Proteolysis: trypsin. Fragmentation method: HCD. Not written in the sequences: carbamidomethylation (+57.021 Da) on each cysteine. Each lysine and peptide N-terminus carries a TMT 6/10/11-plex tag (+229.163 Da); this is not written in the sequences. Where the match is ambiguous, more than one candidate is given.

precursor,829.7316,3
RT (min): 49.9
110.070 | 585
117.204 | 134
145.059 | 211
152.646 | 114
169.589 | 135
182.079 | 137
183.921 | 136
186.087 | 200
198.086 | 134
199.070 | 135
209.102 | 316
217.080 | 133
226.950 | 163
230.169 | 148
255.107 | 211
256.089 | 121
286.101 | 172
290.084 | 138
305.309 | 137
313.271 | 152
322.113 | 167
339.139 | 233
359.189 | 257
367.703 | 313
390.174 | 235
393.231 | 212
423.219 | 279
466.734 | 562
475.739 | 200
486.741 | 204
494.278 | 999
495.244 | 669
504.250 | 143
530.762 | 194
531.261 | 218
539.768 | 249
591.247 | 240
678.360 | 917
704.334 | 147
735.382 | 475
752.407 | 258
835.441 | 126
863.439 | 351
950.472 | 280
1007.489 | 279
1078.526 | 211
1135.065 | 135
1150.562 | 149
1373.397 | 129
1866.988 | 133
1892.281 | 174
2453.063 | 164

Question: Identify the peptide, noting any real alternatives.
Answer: YTPSGQSGAAASESLFISNHAY (prob. 0.99)

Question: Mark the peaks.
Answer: y1 +Y at 182.079, y3 +HA at 390.174, y5 +SN at 591.247, y6 +I at 704.334, b1 +Y at 393.231, b2 +T at 494.278, b4 +PS at 678.360, b5 +G at 735.382, b6 +Q at 863.439, b7 +S at 950.472, b8 +G at 1007.489, b9 +A at 1078.526, a6 at 835.441, internal SNH at 339.139, Imm-H at 110.070, tag ion at 230.169

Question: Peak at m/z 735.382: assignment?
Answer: Ion b5 is the peak at m/z 735.382: the first 5 residues (YTPSG), charge 1+.

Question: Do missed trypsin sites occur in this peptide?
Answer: None present.